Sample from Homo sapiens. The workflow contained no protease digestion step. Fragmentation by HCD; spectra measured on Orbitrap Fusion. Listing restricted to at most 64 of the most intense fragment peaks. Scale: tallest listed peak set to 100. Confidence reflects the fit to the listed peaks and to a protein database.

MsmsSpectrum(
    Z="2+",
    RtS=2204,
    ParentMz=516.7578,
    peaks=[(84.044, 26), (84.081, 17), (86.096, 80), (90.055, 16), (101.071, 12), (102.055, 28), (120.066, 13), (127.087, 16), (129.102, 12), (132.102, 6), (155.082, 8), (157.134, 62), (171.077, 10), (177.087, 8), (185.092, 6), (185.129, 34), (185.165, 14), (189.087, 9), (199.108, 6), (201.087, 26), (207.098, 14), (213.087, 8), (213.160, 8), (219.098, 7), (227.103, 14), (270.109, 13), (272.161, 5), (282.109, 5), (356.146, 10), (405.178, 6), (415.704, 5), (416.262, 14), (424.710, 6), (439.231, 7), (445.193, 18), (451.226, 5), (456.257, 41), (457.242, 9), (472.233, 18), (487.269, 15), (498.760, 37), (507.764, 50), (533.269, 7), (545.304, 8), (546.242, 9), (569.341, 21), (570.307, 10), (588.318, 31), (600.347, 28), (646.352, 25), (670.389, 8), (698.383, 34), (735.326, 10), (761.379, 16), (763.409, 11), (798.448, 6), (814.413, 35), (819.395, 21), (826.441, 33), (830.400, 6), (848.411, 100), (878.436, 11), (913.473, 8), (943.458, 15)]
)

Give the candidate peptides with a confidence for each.
KLNMTPEEA (98%)

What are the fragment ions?
imm E-H2O	84.044
imm K-NH3	84.081
imm L/I	86.096
y(1)	90.055
imm E	102.055
y(2)-H2O	201.087
y(2)	219.098
int PEE	356.146
y(4)	445.193
b(8)++	472.233
b(4)	487.269
y(5)	546.242
b(5)-H2O	570.307
b(5)	588.318
b(7)	814.413
b(8)	943.458
Probably co-isolated: ALSDTEQRL [z=2] - y(1) 132.102, b(2) 185.129, b(3) 272.161, y(3) 416.262, y(4) 545.304, y(5) 646.352, y(6) 761.379, y(7) 848.411